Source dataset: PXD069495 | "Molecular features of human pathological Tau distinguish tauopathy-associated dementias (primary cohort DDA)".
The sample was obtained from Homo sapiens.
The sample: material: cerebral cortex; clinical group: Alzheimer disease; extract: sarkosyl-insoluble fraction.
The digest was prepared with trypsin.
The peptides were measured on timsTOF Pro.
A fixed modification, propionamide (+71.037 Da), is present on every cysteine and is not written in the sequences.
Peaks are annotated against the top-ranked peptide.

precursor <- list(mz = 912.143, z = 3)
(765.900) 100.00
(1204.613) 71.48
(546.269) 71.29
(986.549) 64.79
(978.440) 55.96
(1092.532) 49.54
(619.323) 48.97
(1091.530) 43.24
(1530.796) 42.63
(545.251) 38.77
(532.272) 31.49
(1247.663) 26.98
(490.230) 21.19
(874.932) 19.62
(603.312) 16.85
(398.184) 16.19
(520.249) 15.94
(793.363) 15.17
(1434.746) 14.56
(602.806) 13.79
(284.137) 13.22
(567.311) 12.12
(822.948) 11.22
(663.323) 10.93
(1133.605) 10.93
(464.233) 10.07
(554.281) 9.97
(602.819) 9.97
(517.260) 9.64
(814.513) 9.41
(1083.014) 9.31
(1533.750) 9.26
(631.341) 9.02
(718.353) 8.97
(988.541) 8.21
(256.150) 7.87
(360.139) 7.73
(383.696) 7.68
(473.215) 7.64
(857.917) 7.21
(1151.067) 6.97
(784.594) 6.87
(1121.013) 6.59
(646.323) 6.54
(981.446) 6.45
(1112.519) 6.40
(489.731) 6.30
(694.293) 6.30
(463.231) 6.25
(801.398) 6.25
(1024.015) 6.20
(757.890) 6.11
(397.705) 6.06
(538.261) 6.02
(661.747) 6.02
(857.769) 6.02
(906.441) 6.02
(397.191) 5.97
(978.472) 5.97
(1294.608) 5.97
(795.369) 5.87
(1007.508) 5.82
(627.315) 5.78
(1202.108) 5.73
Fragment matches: y(12)++ = 765.900, b(11) = 1204.613, b(10)++ = 546.269, y(8) = 986.549, b(9) = 978.440, b(10) 13C = 1092.532, b(6) = 619.323, b(10) = 1091.530, y(12) = 1530.796, int(PWNF) = 545.251, y(10) = 1247.663, b(15)++ = 874.932, b(11)++ 13C = 603.312, int(PWN) = 398.184, b(5) = 520.249, b(7) = 793.363, b(11)++ = 602.806, int(PW) = 284.137, y(9)++ = 567.311, y(5) = 663.323, y(9) = 1133.605, int(CGQI) = 473.215, b(9)++ = 489.731, b(4) = 463.231, b(14)++ = 801.398, b(7)++ = 397.191
Best candidate: HEPVGVCGQIIPWNFPLLMQAWK, probability 0.99
PTMs: only the fixed ones | Elemental formula: C129H192N32O30S2 | Share of listed intensity explained: 71% | Order not fixed by the main ion series: H1-V4, G8-Q9, P12-W13, P16-L18, M19-K23